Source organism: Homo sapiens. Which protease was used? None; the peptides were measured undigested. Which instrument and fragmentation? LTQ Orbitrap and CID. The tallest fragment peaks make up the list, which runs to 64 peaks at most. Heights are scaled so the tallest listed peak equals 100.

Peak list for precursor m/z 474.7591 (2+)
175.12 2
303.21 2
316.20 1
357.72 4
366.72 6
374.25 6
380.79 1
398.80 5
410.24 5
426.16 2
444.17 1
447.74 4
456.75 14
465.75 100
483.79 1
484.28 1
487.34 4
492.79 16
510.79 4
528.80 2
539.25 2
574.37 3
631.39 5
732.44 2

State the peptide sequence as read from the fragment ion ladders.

Charge 2+ and m/z 474.7591 put the neutral mass of the precursor at 947.504 Da.

The y ladder begins at 19.018 (water plus a proton) and is read from the C-terminus:
y1 175.12: +156.10 = R
y2 303.21: +128.09 = K
y3 374.25: +71.04 = A
y4 487.34: +113.09 = L/I
y5 574.37: +87.03 = S
y6 631.39: +57.02 = G
y7 732.44: +101.05 = T
MH+ - last y ion: 216.07 = a gap that could be D + T, or E + S

Sequence with mass gaps: [gap 216.07]TGSLAKR. Any L could be I.

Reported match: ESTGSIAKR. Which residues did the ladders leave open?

Gap 216.07 -> ES (216.075)
Whole peptide: calculated 947.504 Da, measured 947.504.

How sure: very strong
Annotation:
m/z 175.12: y1
m/z 303.21: y2
m/z 374.25: y3
m/z 487.34: y4
m/z 574.37: y5
m/z 631.39: y6
m/z 316.20: y6^2
m/z 732.44: y7
m/z 366.72: y7^2
m/z 410.24: y8^2
m/z 357.72: y7-H2O^2
m/z 444.17: b5-H2O
m/z 465.75: p-H2O^2